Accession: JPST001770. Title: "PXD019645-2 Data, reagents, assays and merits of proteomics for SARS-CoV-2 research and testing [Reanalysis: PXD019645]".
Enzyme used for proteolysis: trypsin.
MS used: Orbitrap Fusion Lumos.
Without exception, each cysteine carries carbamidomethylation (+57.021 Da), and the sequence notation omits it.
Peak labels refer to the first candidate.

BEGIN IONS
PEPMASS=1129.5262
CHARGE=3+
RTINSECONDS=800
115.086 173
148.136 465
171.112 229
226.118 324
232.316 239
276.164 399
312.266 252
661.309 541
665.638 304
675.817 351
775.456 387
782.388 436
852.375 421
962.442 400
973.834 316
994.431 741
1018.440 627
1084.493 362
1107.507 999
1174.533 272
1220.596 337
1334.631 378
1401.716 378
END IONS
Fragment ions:
276.164	y2
782.388	b14²⁺
962.442	b18²⁺
994.431	y9
1018.440	b9
1107.507	y10
1220.596	y11
1334.631	y12
Leading candidate: NGMEMTRPTPPHLTSAMAENILAAACESETR
How sure: probable
Modified residues: only the fixed ones
Monoisotopic mass: 3385.5523 Da
Precursor error: +1.3 ppm
Explained intensity: 46%
Bond coverage: 8 of 30